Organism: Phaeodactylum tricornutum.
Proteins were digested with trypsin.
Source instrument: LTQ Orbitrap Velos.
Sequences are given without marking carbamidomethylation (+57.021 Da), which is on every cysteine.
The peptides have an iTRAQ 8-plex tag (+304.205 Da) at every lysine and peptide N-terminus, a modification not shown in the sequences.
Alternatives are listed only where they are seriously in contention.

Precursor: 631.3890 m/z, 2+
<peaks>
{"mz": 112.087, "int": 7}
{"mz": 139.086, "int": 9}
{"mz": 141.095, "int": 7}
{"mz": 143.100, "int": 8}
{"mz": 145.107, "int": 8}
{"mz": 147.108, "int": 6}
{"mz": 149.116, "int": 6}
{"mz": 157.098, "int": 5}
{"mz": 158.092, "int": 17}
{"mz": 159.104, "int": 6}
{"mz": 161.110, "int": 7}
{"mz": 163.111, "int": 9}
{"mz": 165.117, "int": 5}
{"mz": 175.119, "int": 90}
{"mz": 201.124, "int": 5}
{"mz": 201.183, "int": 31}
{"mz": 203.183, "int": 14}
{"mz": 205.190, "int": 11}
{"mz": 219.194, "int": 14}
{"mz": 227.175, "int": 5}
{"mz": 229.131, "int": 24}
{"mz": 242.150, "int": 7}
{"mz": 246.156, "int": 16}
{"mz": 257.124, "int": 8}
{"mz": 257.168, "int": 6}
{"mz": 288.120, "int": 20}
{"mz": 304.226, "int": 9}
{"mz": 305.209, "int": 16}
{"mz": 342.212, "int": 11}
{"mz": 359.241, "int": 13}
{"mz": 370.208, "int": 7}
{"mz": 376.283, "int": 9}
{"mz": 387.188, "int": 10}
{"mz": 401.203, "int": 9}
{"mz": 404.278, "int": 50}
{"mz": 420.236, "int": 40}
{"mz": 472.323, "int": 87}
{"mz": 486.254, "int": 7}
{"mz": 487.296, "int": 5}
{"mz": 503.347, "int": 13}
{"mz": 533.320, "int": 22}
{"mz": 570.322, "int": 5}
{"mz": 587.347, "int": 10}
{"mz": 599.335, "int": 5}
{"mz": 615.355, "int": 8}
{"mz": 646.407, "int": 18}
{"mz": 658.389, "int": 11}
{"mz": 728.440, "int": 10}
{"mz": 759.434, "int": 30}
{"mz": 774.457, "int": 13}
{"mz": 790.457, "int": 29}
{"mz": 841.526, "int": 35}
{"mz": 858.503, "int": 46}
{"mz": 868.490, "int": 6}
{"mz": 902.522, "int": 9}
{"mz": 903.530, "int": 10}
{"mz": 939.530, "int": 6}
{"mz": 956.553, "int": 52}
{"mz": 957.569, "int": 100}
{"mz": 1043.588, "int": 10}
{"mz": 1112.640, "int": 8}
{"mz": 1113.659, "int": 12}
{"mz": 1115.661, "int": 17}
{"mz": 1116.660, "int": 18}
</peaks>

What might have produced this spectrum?
VVTADLLAR [high]

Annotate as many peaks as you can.
175.119 is y1, 246.156 is y2, 359.241 is y3, 472.323 is y4, 587.347 is y5, 658.389 is y6, 759.434 is y7, 858.503 is y8, 404.278 is b1, 503.347 is b2, 790.457 is b5, 903.530 is b6, 158.092 is y1-NH3, 229.131 is y2-NH3, 342.212 is y3-NH3, 570.322 is y5-NH3, 376.283 is a1, 201.124 is internal VT, 227.175 is internal LL, 288.120 is internal TAD, 387.188 is internal VTAD, 401.203 is internal TADL, 112.087 is imm. R-NH3